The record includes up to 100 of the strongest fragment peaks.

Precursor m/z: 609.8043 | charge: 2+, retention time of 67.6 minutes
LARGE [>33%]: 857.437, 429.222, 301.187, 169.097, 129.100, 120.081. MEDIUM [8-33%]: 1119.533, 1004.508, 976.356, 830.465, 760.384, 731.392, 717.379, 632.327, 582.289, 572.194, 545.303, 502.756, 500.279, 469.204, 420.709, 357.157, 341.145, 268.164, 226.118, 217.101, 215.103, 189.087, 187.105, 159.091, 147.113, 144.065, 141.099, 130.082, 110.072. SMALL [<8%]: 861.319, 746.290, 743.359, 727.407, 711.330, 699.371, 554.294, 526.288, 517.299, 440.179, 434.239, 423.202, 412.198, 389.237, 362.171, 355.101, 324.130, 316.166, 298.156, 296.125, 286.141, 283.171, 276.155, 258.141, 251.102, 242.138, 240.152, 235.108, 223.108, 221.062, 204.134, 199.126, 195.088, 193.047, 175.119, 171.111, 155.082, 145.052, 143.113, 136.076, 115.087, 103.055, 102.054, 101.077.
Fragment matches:
ion	m/z
y_1	147.113
y_2	276.155
y_3	389.237
y_4	517.299
y_5	632.327
y_6	760.384
y_7	857.437
y_7 2+	429.222
y_8	1004.508
y_8 2+	502.756
y_9	1119.533
b_2	215.103
b_3	362.171
y_6-NH3	743.359
y_7-NH3 2+	420.709
int(PQ)	226.118
int(PQD)	341.145
int(PQDQ)	469.204
int(PQDQL)	582.289
int(PQDQLE)	711.330
E immonium	102.054
F immonium	120.081
Match: VDFPQDQLEK
Estimated confidence: 99%
Mods: none | Calculated monoisotopic mass: 1217.5928 Da | Intensity explained: 45% | From protein: Malate dehydrogenase (MDH2, E1BVT3) | Neutral mass: 1217.594 Da | Stretches of unproven order: none

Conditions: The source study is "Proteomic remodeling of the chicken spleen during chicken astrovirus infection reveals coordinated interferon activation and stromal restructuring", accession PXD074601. Sampled organism(s): Gallus gallus. The sample: strain: specific-pathogen-free White Leghorn; material: spleen; time: 4 days post-infection. Protein digestion was performed with trypsin. Spectra were acquired on Q Exactive.